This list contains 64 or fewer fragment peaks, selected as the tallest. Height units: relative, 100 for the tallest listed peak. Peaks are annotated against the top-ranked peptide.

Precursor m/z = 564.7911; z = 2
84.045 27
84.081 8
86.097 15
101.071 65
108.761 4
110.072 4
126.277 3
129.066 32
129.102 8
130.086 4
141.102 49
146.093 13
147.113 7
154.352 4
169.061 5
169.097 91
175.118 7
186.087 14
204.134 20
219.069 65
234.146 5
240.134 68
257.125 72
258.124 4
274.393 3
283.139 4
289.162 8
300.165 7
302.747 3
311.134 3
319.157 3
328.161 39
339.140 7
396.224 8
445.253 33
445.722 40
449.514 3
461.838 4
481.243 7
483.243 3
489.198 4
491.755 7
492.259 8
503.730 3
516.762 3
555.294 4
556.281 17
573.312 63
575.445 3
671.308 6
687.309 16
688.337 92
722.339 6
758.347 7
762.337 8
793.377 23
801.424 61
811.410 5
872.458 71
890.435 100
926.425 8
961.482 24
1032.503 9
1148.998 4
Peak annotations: 688.34 y6, 257.13 b3, 872.46 y8, 101.07 a2, 573.31 y5, 801.42 y7, 328.16 b4, 445.25 y4, 129.07 b2, 84.05 Imm-Q-NH3, 86.10 Imm-L/I, 186.09 int(GQ), 492.26 y9-H2O(2+) M+1, 289.16 y2, 175.12 y1, 491.76 y9-H2O(2+), 300.17 a4, 671.31 y6-NH3, 311.13 b4-NH3
First choice: AGQAIDQGVNR [99%]
PTMs: none; Precursor error: -0.6 ppm; Share of listed intensity explained: 48%; Backbone bonds with an ion: 8 of 10; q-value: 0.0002; Order not shown by the fragments: A1-G2, G8-V9

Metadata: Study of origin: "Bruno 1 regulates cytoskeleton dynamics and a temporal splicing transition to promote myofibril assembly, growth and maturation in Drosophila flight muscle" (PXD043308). Sampled organism(s): Drosophila melanogaster. Recorded for this sample: material: flight muscle. enzyme=trypsin. Instrument used: Q Exactive HF. Fragmentation used: HCD.